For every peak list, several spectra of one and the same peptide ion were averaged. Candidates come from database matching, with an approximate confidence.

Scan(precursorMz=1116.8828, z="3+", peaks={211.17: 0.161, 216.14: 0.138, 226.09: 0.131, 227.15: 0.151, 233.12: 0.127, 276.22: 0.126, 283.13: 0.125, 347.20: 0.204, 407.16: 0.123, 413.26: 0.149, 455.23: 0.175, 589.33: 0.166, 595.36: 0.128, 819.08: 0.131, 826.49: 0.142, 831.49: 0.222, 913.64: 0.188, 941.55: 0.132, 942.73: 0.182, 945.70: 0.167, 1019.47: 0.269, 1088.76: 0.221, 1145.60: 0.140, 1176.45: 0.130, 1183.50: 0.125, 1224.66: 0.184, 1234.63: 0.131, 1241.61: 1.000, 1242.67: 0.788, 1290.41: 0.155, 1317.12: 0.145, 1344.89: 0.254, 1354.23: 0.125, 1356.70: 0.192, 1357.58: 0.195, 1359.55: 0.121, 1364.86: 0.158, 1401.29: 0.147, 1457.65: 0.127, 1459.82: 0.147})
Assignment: LLLDLFN[Deamidated]TQIEMC[Carbamidomethyl]DALTDPNAQLEELATR (very likely, 85%); else other (long shot, 15%)
Modifications: deamidation on N7 and carbamidomethylation on C13
Molecular formula: C144H234N36O51S2
Calculated mass: 3347.6265 Da
Cleavages seen: 10 of 28
Source protein: D-cysteine desulfhydrase (dcyD, P76316)
Residues: 117-145
Stretches of unproven order: L3-D4, L5-Q9, I10-L16, P19-Q22, L23-E24, E25-L26, T28-R29
Peak assignments: y2 = 276.22; y3 = 347.20; y5 = 589.33; y7 = 831.49; y11 = 1241.61; y12 = 1356.70; y13 = 1457.65; y20(2+) = 1145.60; b2 = 227.15; b4 = 455.23; y8-H2O = 941.55; y11-NH3 = 1224.66; y11 13C = 1242.67; y12 13C = 1357.58

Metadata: The sample comes from Escherichia coli. Precursors were fragmented using HCD. Fragment tolerance: 0.5 m/z.